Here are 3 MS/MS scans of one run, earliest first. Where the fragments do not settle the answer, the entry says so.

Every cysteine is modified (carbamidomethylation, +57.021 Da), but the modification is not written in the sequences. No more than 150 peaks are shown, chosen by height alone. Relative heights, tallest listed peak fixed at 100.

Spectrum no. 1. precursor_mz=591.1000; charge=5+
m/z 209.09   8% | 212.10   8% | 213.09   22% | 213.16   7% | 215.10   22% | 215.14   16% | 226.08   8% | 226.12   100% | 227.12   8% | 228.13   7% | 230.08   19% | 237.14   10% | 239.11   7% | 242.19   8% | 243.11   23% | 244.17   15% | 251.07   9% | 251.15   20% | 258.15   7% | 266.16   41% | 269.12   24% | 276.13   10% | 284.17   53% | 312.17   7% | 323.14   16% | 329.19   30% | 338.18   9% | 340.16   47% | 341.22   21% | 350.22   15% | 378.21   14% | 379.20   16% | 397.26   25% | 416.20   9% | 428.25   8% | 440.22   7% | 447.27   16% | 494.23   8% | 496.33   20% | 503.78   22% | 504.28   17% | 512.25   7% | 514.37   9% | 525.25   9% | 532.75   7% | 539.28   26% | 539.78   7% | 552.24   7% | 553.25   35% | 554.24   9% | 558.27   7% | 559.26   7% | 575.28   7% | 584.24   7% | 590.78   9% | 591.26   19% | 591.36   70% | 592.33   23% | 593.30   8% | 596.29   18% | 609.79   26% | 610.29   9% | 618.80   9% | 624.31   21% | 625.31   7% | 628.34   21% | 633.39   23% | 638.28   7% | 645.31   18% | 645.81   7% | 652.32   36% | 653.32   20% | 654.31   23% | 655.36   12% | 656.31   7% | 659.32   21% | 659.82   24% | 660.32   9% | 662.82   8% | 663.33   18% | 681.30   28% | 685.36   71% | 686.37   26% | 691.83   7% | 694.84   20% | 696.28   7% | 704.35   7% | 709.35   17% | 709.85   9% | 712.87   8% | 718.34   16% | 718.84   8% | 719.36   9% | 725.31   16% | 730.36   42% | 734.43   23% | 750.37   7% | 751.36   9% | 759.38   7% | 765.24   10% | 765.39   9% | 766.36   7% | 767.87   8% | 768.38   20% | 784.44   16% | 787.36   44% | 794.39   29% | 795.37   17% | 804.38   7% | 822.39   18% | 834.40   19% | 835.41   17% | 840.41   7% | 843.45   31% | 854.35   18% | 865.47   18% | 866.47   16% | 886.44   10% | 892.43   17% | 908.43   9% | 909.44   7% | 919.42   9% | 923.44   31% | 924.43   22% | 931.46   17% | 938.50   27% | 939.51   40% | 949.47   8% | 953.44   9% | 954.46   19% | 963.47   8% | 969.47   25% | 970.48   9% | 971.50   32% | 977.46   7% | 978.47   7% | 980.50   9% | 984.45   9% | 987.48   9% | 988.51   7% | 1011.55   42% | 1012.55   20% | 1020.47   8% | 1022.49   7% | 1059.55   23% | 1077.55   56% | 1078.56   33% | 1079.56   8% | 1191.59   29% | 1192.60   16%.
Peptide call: VPGNFHVSTHSATAQPQNPDMTHVIHK selected as M+1 (70%); VPGNFHVSTHSATAQPQ(deam)NPDMTHVIHK (15%)
Fragment ions (first sequence): y2 +HK 284.17, y3 +I 397.26, y4 +V 496.33, y5 +H 633.39, y6 +T 734.43, y7 +M 865.47, y8 +D 980.50, y9 +P 1077.55, y9^2 539.28, y10 +N 1191.59, y10^2 596.29, b6 652.32, b15^2 767.87, b15^3 512.25, y2-18 266.16, y8-17 963.47, y9-18 1059.55, b13-18^2 659.32, b13-17^2 659.82, b14-18^2 694.84, b19-17^2 977.46, int(PGN) 269.12, int(THV) 338.18, int(PQN) 340.16, int(HVI) 350.22, int(PGNF) 416.20, int(PQNPD) 552.24, int(PGNFH) 553.25, int(PDMTHV) 681.30, y9^2 M+1 539.78, b6 M+1 653.32, b13-17^2 M+1 660.32, b15^2 M+1 768.38, y7 M+1 866.47, y9 M+1 1078.56, y9 M+2 1079.56, y10 M+1 1192.60

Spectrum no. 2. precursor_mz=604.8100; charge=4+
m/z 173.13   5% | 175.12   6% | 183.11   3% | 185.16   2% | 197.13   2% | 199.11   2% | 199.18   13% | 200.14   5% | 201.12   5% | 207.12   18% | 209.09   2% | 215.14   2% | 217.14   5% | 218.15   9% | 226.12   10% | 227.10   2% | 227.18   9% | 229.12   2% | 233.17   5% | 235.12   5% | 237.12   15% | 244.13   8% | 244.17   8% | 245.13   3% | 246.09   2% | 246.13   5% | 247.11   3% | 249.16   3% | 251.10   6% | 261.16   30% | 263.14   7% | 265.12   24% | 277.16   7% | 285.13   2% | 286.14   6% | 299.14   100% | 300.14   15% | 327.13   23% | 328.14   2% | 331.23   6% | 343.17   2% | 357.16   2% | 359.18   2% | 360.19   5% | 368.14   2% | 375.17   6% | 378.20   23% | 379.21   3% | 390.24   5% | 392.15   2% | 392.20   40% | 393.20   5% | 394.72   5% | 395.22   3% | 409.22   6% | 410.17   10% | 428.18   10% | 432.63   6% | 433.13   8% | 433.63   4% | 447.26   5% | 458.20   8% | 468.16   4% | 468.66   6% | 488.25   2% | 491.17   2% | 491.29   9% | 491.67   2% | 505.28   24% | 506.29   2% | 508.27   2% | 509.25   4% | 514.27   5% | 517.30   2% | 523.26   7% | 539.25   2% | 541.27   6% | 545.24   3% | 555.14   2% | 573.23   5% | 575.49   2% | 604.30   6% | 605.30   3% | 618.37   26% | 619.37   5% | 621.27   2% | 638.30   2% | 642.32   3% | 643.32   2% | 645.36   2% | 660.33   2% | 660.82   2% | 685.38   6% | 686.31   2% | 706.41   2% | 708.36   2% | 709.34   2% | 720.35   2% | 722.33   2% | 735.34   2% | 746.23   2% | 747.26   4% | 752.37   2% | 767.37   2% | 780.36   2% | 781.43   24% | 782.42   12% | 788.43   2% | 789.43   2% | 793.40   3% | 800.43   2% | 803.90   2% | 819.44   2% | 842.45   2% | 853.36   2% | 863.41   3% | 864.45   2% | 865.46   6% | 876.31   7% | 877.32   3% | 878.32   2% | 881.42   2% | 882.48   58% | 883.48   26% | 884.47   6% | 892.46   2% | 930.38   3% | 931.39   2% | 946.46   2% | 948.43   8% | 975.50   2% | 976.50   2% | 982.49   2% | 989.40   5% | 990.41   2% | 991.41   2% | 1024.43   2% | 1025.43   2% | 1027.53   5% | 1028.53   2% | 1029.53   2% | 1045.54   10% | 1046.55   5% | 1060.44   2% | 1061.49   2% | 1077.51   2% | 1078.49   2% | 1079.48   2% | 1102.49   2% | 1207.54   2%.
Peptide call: MDRAHEAKIRYYTYLIMNK (90%)
Modifications: none
Fragment ions: y2 +NK 261.16, y3 +M 392.20, y4 +I 505.28, y5 +L 618.37, y6 +Y 781.43, y7 +T 882.48, y8 +Y 1045.54, y2-17 244.13, y3-17 375.17, y4-17 488.25, y7-17 865.46, y8-18 1027.53, y8-18^2 514.27, int(DRA) 343.17, int(IMN) 359.18, int(TYL-18) 360.19, int(TYL) 378.20, int(YLI) 390.24, int(TYLI) 491.29, int(YTYL) 541.27, y2-17 M+1 245.13, int(TYL) M+1 379.21, y3 M+1 393.20, y4 M+1 506.29, y5 M+1 619.37, y7 M+1 883.48, y8-18 M+1 1028.53, y8-18 M+2 1029.53, y8 M+1 1046.55

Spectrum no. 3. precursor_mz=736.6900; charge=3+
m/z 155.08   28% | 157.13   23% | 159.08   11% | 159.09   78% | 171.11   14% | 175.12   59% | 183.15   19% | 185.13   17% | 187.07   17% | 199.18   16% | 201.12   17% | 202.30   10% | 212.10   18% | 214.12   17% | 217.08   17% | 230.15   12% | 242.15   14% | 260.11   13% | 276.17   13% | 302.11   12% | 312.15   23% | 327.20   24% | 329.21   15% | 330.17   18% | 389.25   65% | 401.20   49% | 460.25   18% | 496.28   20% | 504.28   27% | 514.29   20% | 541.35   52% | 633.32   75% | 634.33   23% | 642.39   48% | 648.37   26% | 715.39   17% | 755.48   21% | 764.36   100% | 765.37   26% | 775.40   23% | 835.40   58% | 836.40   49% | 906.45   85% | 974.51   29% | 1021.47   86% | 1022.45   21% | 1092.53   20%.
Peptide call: LASEILMQNWDAAMEDLTR selected as M+1 (85%)
Modifications: none
Fragment ions: y1 +R 175.12, y2 +T 276.17, y3 +L 389.25, y4 +D 504.28, y5 +E 633.32, y6 +M 764.36, y7 +A 835.40, y8 +A 906.45, y9 +D 1021.47, b2 +LA 185.13, b4 +SE 401.20, b5 +I 514.29, b5-18 496.28, a2 157.13, int(AS) 159.08, int(DA) 187.07, int(SE) 217.08, int(MQ) 260.11, int(SEI-18) 312.15, int(SEI) 330.17, Imm-W 159.09, y5 M+1 634.33, y7 M+1 836.40

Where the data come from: The sample was obtained from Homo sapiens. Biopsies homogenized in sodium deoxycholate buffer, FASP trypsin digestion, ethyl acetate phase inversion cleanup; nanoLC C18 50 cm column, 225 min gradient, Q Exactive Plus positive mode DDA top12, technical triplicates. Proteins were digested with trypsin. The technique used to fragment the peptides was HCD.